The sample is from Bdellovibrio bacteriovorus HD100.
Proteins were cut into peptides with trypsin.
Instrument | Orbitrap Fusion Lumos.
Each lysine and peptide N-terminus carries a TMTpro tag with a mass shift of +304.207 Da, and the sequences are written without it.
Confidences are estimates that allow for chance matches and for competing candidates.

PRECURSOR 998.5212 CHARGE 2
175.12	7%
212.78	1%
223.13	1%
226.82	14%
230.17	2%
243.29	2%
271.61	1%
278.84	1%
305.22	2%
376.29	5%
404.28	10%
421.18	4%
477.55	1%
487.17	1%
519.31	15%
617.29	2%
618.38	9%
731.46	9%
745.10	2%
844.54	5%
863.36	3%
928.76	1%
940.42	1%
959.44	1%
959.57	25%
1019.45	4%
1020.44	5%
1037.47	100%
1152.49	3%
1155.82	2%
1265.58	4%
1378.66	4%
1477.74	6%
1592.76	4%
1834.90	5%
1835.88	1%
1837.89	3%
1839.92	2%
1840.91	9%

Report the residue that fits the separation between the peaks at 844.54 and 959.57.
The step is 115.03; aspartate (D) has residue mass 115.03 and matches it.

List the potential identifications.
{"VDVLLDPGSFVEMDR": 0.99}

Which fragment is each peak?
175.12 -> y1; 305.22 -> cleaved tag; 376.29 -> a1; 404.28 -> b1; 421.18 -> y3; 519.31 -> b2; 617.29 -> PGSFVE internal; 618.38 -> b3; 731.46 -> b4; 844.54 -> b5; 940.42 -> y8; 959.57 -> b6; 1019.45 -> y9-H2O; 1020.44 -> y9-NH3; 1037.47 -> y9; 1152.49 -> y10; 1265.58 -> y11; 1378.66 -> y12; 1477.74 -> y13; 1592.76 -> y14